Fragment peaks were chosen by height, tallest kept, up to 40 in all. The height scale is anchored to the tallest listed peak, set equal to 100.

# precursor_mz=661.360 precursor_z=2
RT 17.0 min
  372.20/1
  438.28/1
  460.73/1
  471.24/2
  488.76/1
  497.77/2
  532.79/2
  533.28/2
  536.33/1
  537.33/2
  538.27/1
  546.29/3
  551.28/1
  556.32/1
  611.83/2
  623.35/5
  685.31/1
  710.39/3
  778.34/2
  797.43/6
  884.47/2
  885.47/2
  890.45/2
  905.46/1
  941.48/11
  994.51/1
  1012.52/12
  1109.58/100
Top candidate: VIPAGSSSSFGK[+57.0215]K (0.65) or VIPAGSSSSFGKK[+57.0215] (0.05)
Observed mass: 1320.705 Da
Peak identities, assuming the first: y4 = 536.33; y6 = 710.39; y7 = 797.43; y8 = 884.47; y9 = 941.48; y9++ = 471.24; y10 = 1012.52; y11 = 1109.58; y12++ = 611.83; b5 = 438.28; y10-H2O = 994.51; y11-H2O++ = 546.29; y8 13C = 885.47

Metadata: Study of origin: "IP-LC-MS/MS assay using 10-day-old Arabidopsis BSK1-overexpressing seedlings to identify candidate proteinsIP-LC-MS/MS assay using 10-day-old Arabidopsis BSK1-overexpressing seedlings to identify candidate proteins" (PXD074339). The sample was obtained from Arabidopsis thaliana. Recorded for this sample: material: seedlings; time: 10 days; extract: anti-GFP immunoprecipitation. Proteolysis was carried out with trypsin. Which instrument and fragmentation? timsTOF Pro and CID.